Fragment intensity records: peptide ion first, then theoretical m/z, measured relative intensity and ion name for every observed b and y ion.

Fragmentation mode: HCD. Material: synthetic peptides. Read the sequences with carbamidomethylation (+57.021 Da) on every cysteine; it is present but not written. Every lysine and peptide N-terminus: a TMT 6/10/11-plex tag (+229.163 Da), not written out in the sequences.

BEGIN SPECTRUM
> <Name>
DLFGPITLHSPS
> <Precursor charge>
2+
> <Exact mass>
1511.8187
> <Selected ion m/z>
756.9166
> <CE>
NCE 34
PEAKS
203.103 / 43.0% y2
290.135 / 22.0% y3
345.197 / 38.0% b1
427.194 / 18.0% y4
458.281 / 34.0% b2
605.350 / 46.0% b3
612.353 / 36.0% b9^2
655.869 / 63.0% b10^2
662.371 / 96.0% b4
759.424 / 11.0% b5
872.508 / 46.0% b6
973.556 / 96.0% b7
1086.640 / 100.0% b8
END SPECTRUM

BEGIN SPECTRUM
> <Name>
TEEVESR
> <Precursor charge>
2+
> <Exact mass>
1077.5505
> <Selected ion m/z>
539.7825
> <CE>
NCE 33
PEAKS
175.119 / 24.0% y1
262.151 / 100.0% y2
331.218 / 2.0% b1
460.260 / 5.0% b2
490.262 / 15.0% y4
589.303 / 29.0% b3
619.305 / 5.0% y5
688.371 / 26.0% b4
748.347 / 4.0% y6
817.414 / 72.0% b5
904.446 / 16.0% b6
END SPECTRUM

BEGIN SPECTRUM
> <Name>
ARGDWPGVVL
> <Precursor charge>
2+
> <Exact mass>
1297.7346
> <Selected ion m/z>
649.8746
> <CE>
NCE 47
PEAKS
132.102 / 8.3% y1
231.170 / 16.7% y2
301.207 / 10.4% b1
408.222 / 25.0% b5^2
456.748 / 29.2% b6^2
457.308 / 12.5% b2
485.259 / 72.9% b7^2
514.330 / 6.2% b3
534.793 / 4.2% b8^2
629.357 / 100.0% b4
815.436 / 16.7% b5
912.489 / 6.2% b6
969.510 / 37.5% b7
END SPECTRUM

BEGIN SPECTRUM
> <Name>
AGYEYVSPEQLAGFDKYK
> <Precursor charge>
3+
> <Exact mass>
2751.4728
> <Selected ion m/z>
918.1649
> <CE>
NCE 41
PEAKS
120.081 / 4.0% imm(F)
301.207 / 21.0% b1
358.229 / 23.0% b2
376.276 / 36.0% y1
448.802 / 21.0% y3^2
506.316 / 2.0% y4^2
521.292 / 28.0% b3
539.339 / 17.0% y2
579.850 / 1.0% y5^2
608.361 / 7.0% y6^2
643.879 / 5.0% y7^2
650.335 / 100.0% b4
700.421 / 2.0% y8^2
764.450 / 2.0% y9^2
813.398 / 78.0% b5
877.498 / 3.0% y11^2
896.597 / 18.0% y3
912.466 / 38.0% b6
921.014 / 2.0% y12^2
999.498 / 30.0% b7
1011.624 / 7.0% y4
1158.692 / 3.0% y5
1215.714 / 13.0% y6
1225.594 / 7.0% b9
1286.751 / 11.0% y7
1353.652 / 3.0% b10
1399.835 / 4.0% y8
END SPECTRUM

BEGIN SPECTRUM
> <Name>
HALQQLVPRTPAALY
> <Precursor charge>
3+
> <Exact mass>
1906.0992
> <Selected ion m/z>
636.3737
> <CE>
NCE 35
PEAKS
182.081 / 60.0% y1
184.118 / 1.0% b1^2
219.637 / 4.0% b2^2
276.179 / 6.0% b3^2
295.165 / 16.0% y2
340.208 / 47.0% b4^2
367.229 / 31.0% b1
396.224 / 4.0% y7^2
404.237 / 89.0% b5^2
438.266 / 47.0% b2
460.779 / 19.0% b6^2
510.314 / 3.0% b7^2
534.292 / 2.0% y5
550.827 / 1.0% y10^2
551.350 / 50.0% b3
679.409 / 45.0% b4
687.414 / 9.0% b10^2
735.941 / 3.0% b11^2
771.459 / 50.0% b12^2
791.441 / 2.0% y7
806.978 / 82.0% b13^2
807.467 / 100.0% b5
863.520 / 13.0% b14^2
888.494 / 54.0% y8
920.552 / 10.0% b6
987.562 / 11.0% y9
1019.620 / 11.0% b7
1100.646 / 6.0% y10
1228.705 / 2.0% y11
END SPECTRUM

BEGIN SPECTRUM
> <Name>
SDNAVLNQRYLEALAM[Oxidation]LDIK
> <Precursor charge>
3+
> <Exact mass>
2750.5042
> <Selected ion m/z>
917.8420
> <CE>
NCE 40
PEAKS
317.202 / 11.0% b1
376.276 / 65.0% y1
432.229 / 52.0% b2
489.360 / 100.0% y2
546.272 / 21.0% b3
604.387 / 21.0% y3
614.336 / 14.0% b9^2
617.309 / 49.0% b4
695.867 / 5.0% b10^2
716.378 / 61.0% b5
717.471 / 7.0% y4
752.409 / 3.0% b11^2
816.931 / 26.0% b12^2
829.462 / 34.0% b6
852.449 / 25.0% b13^2
908.991 / 16.0% b14^2
943.505 / 16.0% b7
944.510 / 24.0% b15^2
1071.563 / 8.0% b8
1227.664 / 4.0% b9
1632.854 / 6.0% b12
END SPECTRUM

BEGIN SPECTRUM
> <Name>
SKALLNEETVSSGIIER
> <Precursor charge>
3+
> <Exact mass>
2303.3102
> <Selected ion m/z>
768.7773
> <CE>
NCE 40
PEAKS
175.119 / 95.0% y1
304.162 / 7.0% y2
317.202 / 9.0% b1
337.734 / 16.0% b2^2
373.252 / 68.0% b3^2
417.246 / 8.0% y3
429.794 / 100.0% b4^2
486.336 / 43.0% b5^2
530.330 / 6.0% y4
543.358 / 71.0% b6^2
587.351 / 16.0% y5
607.879 / 62.0% b7^2
672.400 / 69.0% b8^2
722.924 / 44.0% b9^2
745.497 / 18.0% b3
761.415 / 72.0% y7
772.458 / 12.0% b10^2
815.974 / 9.0% b11^2
858.581 / 18.0% b4
860.484 / 37.0% y8
888.001 / 4.0% b13^2
944.543 / 4.0% b14^2
961.531 / 50.0% y9
994.565 / 5.0% y16^2
1065.607 / 13.0% b16^2
1085.708 / 7.0% b6
1090.574 / 34.0% y10
1219.616 / 21.0% y11
1333.659 / 27.0% y12
1343.793 / 5.0% b8
1446.743 / 17.0% y13
1559.828 / 6.0% y14
1630.865 / 5.0% y15
END SPECTRUM

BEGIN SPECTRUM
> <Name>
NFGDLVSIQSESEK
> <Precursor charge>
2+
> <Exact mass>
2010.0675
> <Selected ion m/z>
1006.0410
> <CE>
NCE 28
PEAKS
344.213 / 34.0% b1
376.276 / 52.0% y1
491.282 / 23.0% b2
505.318 / 11.0% y2
548.303 / 10.0% b3
592.350 / 38.0% y3
663.330 / 100.0% b4
721.393 / 9.0% y4
776.414 / 33.0% b5
808.425 / 25.0% y5
875.482 / 52.0% b6
936.484 / 29.0% y6
962.514 / 21.0% b7
1049.568 / 12.0% y7
1075.599 / 10.0% b8
1136.600 / 40.0% y8
1203.657 / 9.0% b9
1235.668 / 11.0% y9
1290.689 / 1.0% b10
1348.752 / 22.0% y10
1419.732 / 5.0% b11
1463.779 / 2.0% y11
1520.801 / 4.0% y12
1635.806 / 3.0% b13
1667.869 / 2.0% y13
END SPECTRUM

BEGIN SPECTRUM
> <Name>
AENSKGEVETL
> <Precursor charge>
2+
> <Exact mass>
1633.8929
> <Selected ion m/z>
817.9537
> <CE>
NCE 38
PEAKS
132.102 / 4.0% y1
233.150 / 7.0% y2
301.207 / 18.0% b1
362.192 / 1.0% y3
430.250 / 21.0% b2
494.795 / 15.0% b5^2
523.306 / 9.0% b6^2
544.293 / 12.0% b3
587.827 / 100.0% b7^2
603.332 / 4.0% y9^2
631.325 / 7.0% b4
637.361 / 46.0% b8^2
701.883 / 99.0% b9^2
752.406 / 36.0% b10^2
1004.583 / 4.0% y7
1045.604 / 2.0% b6
1091.615 / 7.0% y8
1174.647 / 6.0% b7
1205.657 / 7.0% y9
1273.715 / 3.0% b8
1334.700 / 6.0% y10
END SPECTRUM